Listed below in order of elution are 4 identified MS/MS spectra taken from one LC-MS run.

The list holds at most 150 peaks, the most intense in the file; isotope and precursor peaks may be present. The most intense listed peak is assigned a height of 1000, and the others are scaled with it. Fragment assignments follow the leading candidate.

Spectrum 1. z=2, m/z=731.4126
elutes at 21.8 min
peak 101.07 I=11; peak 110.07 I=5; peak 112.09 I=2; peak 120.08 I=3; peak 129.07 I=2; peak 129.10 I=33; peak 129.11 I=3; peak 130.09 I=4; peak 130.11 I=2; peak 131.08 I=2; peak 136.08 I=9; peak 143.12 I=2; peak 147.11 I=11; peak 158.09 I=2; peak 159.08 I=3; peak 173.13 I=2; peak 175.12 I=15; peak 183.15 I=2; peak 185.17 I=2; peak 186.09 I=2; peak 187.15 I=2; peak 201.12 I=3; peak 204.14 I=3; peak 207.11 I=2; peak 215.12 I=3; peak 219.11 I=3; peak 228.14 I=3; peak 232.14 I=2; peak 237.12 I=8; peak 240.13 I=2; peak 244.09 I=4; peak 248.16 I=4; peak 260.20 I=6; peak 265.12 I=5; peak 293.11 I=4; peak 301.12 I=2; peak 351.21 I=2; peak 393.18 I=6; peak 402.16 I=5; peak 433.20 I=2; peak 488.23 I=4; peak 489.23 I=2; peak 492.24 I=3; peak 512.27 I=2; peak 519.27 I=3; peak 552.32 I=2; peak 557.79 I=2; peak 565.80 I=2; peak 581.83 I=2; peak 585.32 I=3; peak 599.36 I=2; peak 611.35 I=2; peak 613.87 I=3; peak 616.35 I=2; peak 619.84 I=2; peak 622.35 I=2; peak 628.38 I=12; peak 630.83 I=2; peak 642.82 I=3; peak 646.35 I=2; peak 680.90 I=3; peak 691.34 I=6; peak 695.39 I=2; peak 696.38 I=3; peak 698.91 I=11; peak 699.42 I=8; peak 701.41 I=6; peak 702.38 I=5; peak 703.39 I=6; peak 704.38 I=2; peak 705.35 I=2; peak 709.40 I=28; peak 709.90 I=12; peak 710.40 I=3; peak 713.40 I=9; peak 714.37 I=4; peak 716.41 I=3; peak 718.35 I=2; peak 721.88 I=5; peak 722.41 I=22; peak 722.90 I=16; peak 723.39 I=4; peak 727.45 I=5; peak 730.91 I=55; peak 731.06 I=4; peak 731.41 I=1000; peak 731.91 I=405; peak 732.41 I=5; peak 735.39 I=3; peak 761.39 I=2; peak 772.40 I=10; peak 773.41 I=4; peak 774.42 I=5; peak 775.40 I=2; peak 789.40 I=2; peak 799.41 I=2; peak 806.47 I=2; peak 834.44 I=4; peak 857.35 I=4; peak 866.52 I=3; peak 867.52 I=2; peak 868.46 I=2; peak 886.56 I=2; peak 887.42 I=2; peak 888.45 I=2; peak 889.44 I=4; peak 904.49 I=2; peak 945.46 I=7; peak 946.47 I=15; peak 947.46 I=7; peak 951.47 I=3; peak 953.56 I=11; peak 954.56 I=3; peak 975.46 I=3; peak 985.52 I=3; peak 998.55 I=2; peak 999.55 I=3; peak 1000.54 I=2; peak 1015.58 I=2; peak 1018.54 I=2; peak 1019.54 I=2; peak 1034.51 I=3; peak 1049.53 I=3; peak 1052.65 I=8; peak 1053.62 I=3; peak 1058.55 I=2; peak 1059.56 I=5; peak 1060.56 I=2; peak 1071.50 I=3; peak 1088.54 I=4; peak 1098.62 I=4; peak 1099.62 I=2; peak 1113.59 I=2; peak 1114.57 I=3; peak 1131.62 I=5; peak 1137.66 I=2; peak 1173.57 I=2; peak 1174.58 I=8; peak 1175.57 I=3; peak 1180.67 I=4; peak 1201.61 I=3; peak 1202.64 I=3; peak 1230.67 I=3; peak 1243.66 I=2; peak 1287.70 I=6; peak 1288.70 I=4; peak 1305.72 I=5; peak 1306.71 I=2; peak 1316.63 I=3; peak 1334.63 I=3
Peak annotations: 175.12 y1+, 232.14 y2+, 628.38 y6+, 727.45 y7+, 599.36 y11++, 680.90 y12++, 265.12 b2+, 393.18 b3+, 492.24 b4+, 735.39 b6+, 834.44 b7+, 1018.54 b9+, 1131.62 b10+, 1230.67 b11+, 1287.70 b12+, 158.09 y1-NH3+, 215.12 y2-NH3+, 611.35 y6-NH3+, 866.52 y8-NH3+, 953.56 y9-NH3+, 1180.67 y11-NH3+, 718.35 b6-NH3+, 1000.54 b9-H2O+, 1113.59 b10-H2O+, 1114.57 b10-NH3+, 557.79 b10-NH3++, 237.12 a2+, 722.41 prec-H2O++, 722.90 prec-NH3++, 731.41 prec++, 101.07 Imm-Q, 112.09 Imm-R-NH3, 129.11 Imm-R, 136.08 Imm-Y, 731.91 prec++ M+1, 732.41 prec++ M+2, 867.52 y8-NH3+ M+1, 954.56 y9-NH3+ M+1, 1019.54 b9+ M+1, 1288.70 b12+ M+1
Best hit: TYQVSRVPSLVGR [firm]
Theoretical neutral mass: 1460.8100 Da
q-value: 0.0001
From protein: Methyl-coenzyme M reductase subunit alpha (mcrA, Q6LWZ5)
Measured neutral mass: 1460.811 Da
Residues whose order the peaks leave open: S5-R6, P8-S9

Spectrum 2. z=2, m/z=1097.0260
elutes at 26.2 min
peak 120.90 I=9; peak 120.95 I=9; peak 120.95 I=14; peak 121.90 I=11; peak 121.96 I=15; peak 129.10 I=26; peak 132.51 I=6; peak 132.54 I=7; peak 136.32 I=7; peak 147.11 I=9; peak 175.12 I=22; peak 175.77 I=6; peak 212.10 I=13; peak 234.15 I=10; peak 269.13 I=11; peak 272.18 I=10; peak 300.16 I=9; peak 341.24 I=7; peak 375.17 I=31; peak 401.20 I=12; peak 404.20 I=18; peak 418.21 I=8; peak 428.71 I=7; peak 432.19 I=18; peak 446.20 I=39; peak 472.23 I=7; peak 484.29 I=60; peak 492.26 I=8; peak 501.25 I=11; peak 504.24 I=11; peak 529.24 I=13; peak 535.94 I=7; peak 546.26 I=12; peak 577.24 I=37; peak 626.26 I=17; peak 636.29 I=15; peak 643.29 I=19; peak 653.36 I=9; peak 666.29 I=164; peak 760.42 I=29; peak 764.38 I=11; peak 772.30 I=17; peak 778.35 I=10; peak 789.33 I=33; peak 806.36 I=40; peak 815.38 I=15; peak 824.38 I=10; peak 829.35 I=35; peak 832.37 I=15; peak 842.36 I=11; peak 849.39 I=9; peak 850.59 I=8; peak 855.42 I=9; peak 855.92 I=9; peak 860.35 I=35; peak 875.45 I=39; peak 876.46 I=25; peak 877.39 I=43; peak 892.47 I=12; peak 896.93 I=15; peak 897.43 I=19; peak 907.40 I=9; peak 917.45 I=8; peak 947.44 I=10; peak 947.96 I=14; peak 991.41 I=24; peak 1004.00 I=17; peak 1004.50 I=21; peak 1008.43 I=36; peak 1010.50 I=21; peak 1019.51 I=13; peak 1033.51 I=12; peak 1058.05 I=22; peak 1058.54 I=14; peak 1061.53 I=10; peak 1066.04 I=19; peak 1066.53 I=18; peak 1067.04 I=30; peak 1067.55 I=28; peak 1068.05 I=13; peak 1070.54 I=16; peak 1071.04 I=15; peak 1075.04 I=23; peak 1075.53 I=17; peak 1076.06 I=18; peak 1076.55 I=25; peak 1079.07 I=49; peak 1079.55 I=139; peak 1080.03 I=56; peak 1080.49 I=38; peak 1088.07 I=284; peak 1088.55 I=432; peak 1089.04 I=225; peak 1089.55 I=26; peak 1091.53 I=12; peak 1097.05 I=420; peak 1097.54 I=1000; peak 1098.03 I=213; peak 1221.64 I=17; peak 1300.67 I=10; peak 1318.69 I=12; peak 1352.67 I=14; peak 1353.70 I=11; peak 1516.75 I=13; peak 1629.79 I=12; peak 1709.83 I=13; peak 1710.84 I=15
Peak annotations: 147.11 y1+, 234.15 y2+, 636.29 y6+, 764.38 y7+, 892.47 y8+, 1221.64 y11+, 1352.67 y12+, 1629.79 y14+, 815.38 y14++, 896.93 y15++, 947.44 y16++, 1004.00 y17++, 300.16 b3+, 401.20 b4+, 129.10 y1-H2O+, 875.45 y8-NH3+, 546.26 b5-H2O+, 876.46 y8-NH3+ M+1, 897.43 y15++ M+1, 1004.50 y17++ M+1
Best hit: ADLTYNYMSELKKDESASK [good]
Theoretical neutral mass: 2192.0307 Da
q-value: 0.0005
From protein: Replication protein A (rpa, Q6LYF9)
Measured neutral mass: 2192.037 Da
Residues whose order the peaks leave open: A1-D2, N6-Y7, S9-L11, D14-A17

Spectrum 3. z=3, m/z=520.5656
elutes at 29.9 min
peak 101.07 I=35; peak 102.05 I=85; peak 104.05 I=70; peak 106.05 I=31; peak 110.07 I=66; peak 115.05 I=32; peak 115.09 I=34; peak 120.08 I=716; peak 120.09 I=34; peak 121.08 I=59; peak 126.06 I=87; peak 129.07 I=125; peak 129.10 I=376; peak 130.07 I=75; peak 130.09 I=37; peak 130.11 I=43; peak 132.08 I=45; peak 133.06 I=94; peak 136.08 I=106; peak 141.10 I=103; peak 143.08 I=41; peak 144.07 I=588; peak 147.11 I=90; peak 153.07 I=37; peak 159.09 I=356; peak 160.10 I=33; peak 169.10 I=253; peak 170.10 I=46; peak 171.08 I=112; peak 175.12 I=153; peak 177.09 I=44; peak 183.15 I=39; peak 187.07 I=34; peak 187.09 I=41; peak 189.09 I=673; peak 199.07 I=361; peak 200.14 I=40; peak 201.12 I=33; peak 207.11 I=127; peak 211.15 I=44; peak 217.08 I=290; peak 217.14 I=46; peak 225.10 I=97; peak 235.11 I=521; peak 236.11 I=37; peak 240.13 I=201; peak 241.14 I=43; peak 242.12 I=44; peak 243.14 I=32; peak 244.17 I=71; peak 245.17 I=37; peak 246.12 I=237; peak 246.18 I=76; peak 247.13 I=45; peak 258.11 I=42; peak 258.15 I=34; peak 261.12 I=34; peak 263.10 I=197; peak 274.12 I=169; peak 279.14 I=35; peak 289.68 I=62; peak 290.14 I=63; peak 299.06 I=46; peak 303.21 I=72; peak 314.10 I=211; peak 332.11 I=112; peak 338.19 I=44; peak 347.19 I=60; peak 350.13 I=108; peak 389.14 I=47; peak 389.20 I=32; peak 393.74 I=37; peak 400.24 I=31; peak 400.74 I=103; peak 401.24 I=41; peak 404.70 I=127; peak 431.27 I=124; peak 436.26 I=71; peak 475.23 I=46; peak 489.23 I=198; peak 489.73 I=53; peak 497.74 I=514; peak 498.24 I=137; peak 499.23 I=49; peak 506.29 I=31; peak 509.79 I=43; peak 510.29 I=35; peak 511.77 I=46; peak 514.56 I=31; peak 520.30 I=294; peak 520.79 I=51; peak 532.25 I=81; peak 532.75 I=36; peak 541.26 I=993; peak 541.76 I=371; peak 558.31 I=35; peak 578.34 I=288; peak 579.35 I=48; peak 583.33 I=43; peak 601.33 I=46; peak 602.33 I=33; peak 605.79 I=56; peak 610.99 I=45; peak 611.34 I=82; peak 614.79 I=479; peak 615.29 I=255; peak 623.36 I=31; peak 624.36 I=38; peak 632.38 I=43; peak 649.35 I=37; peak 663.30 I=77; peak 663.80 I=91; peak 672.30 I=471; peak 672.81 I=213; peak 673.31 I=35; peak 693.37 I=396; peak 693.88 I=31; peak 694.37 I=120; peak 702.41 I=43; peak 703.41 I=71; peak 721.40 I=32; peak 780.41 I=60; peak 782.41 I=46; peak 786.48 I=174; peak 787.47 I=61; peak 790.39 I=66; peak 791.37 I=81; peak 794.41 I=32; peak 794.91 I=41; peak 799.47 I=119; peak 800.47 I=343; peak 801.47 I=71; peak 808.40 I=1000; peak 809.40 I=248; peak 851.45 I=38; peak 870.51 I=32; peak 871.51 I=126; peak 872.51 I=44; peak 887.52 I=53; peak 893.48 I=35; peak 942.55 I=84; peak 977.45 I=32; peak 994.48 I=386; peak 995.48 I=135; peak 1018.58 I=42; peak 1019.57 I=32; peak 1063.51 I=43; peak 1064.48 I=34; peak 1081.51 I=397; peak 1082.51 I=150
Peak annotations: 175.12 y1+, 303.21 y2+, 431.27 y3+, 578.34 y4+, 289.68 y4++, 693.37 y5+, 347.19 y5++, 808.40 y6+, 404.70 y6++, 994.48 y7+, 497.74 y7++, 1081.51 y8+, 541.26 y8++, 614.79 y9++, 672.30 y10++, 217.08 b2+, 332.11 b3+, 338.19 y5-H2O++, 790.39 y6-H2O+, 791.37 y6-NH3+, 977.45 y7-NH3+, 489.23 y7-NH3++, 1064.48 y8-NH3+, 532.25 y8-H2O++, 605.79 y9-H2O++, 663.30 y10-H2O++, 663.80 y10-NH3++, 199.07 b2-H2O+, 314.10 b3-H2O+, 189.09 a2+, 514.56 prec-H2O+++, 207.11 int(FS-CO), 235.11 int(FS), 246.12 int(SW-CO), 263.10 int(DF), 274.12 int(SW), 350.13 int(DFS), 389.14 int(SWD), 101.07 Imm-Q, 120.08 Imm-F, 159.09 Imm-W, 121.08 Imm-F M+1, 160.10 Imm-W M+1, 236.11 int(FS) M+1, 247.13 int(SW-CO) M+1, 498.24 y7++ M+1, 532.75 y8-H2O++ M+1, 541.76 y8++ M+1, 579.35 y4+ M+1, 615.29 y9++ M+1, 672.81 y10++ M+1, 673.31 y10++ M+2, 694.37 y5+ M+1, 809.40 y6+ M+1, 995.48 y7+ M+1, 1082.51 y8+ M+1
Best hit: DTDFSWDDFQKR [firm]
Theoretical neutral mass: 1558.6688 Da
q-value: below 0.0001
From protein: Methionine--tRNA ligase (metG, Q6M0E5)
Measured neutral mass: 1558.675 Da
Residues whose order the peaks leave open: D1-T2

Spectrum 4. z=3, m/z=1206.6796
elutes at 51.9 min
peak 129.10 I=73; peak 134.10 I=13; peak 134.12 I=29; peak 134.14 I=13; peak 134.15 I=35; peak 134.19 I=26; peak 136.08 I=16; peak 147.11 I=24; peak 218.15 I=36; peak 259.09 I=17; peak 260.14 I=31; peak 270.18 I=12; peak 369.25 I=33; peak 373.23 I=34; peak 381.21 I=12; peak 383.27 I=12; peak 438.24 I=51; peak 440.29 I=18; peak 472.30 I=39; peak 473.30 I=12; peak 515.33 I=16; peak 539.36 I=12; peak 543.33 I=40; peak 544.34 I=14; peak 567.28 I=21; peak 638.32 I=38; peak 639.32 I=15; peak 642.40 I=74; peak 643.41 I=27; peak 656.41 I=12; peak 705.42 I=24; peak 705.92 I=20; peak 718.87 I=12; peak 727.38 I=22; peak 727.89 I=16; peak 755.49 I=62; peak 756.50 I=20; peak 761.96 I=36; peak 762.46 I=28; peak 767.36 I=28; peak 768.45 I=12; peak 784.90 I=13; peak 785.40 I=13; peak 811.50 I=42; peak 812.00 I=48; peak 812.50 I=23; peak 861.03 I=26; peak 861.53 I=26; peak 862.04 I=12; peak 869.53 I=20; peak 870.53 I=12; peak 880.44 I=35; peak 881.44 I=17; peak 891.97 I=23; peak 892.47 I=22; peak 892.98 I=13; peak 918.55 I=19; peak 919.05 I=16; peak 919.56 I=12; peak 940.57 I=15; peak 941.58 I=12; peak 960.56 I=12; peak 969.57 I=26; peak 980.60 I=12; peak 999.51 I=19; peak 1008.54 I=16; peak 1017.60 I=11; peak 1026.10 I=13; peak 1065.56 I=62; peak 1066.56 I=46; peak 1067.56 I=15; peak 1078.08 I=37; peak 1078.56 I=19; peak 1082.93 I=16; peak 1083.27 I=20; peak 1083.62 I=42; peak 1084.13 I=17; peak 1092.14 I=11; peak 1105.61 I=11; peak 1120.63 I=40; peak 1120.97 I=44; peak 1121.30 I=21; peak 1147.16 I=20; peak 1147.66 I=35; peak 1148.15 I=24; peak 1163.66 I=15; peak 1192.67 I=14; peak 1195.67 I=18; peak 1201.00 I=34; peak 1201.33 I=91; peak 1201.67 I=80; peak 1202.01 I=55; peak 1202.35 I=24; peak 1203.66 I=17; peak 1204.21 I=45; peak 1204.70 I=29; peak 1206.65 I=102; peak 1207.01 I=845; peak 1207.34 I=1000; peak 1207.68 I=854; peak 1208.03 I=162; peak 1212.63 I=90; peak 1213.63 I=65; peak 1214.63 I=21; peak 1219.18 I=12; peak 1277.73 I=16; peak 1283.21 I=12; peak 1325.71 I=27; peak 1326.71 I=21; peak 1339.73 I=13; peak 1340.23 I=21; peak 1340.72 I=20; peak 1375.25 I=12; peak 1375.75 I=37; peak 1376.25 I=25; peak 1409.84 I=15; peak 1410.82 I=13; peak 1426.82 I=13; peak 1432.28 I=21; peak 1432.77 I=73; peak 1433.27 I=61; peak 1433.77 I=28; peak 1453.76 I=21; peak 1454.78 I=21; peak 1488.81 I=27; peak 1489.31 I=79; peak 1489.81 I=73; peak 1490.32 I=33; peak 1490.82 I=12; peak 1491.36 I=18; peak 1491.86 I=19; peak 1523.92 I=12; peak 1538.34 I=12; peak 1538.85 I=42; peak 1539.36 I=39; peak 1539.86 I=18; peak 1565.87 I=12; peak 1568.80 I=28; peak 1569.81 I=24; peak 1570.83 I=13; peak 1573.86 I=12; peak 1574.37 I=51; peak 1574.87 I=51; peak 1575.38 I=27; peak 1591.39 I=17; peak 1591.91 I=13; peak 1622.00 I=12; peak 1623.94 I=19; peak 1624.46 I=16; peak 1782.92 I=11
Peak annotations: 147.11 y1+, 218.15 y2+, 381.21 y3+, 438.24 y4+, 567.28 y5+, 638.32 y6+, 767.36 y7+, 880.44 y8+, 1008.54 y9+, 1065.56 y10+, 1212.63 y11+, 1325.71 y12+, 1453.76 y13+, 1568.80 y14+, 784.90 y14++, 1782.92 y16+, 891.97 y16++, 1339.73 y24++, 1375.25 y25++, 1432.28 y26++, 1488.81 y27++, 1538.34 y28++, 1573.86 y29++, 260.14 b2+, 373.23 b3+, 472.30 b4+, 543.33 b5+, 642.40 b6+, 755.49 b7+, 869.53 b8+, 940.57 b9+, 1409.84 b13+, 705.42 b13++, 761.96 b14++, 1622.00 b15+, 811.50 b15++, 861.03 b16++, 918.55 b17++, 1147.16 b21++, 129.10 y1-H2O+, 718.87 y13-NH3++, 960.56 b18-NH3++, 1201.00 prec-NH3+++, 270.18 int(VAV), 383.27 int(LVAV), 440.29 int(QVLV), 136.08 Imm-Y, 473.30 b4+ M+1, 544.34 b5+ M+1, 639.32 y6+ M+1, 643.41 b6+ M+1, 705.92 b13++ M+1, 762.46 b14++ M+1, 785.40 y14++ M+1, 812.00 b15++ M+1, 812.50 b15++ M+2, 861.53 b16++ M+1, 862.04 b16++ M+2, 870.53 b8+ M+1, 881.44 y8+ M+1, 892.47 y16++ M+1, 892.98 y16++ M+2, 919.05 b17++ M+1, 919.56 b17++ M+2, 941.58 b9+ M+1, 1066.56 y10+ M+1, 1067.56 y10+ M+2, 1147.66 b21++ M+1, 1148.15 b21++ M+2, 1201.33 prec-NH3+++ M+1, 1201.67 prec-NH3+++ M+2, 1202.01 prec-NH3+++ M+3, 1213.63 y11+ M+1, 1214.63 y11+ M+2, 1326.71 y12+ M+1, 1340.23 y24++ M+1, 1375.75 y25++ M+1, 1376.25 y25++ M+2, 1454.78 y13+ M+1, 1489.31 y27++ M+1, 1489.81 y27++ M+2, 1490.32 y27++ M+3, 1538.85 y28++ M+1, 1539.36 y28++ M+2, 1539.86 y28++ M+3, 1569.81 y14+ M+1
Best hit: MKLVAVLNANKQVLVVDTLDQIFGKLEAEGYAK [firm]
Theoretical neutral mass: 3616.9902 Da
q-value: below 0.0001
From protein: Small ribosomal subunit protein eS24 (rps24e, P61193)
Measured neutral mass: 3617.017 Da
Residues whose order the peaks leave open: M1-K2, N10-V13, T18-L19

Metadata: Species listed for the study: Nitratidesulfovibrio vulgaris str. Hildenborough and Methanococcus maripaludis S2. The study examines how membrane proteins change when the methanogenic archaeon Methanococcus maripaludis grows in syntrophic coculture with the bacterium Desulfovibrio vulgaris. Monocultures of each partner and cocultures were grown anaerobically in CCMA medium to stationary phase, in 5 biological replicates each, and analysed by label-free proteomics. The sample: treatment: monoculture; material: whole cells; medium: CCMA medium, anaerobic, 37 °C; time: stationary phase. Proteins were proteolysed with trypsin. Instrument: Orbitrap Exploris 480 (fragmentation by HCD).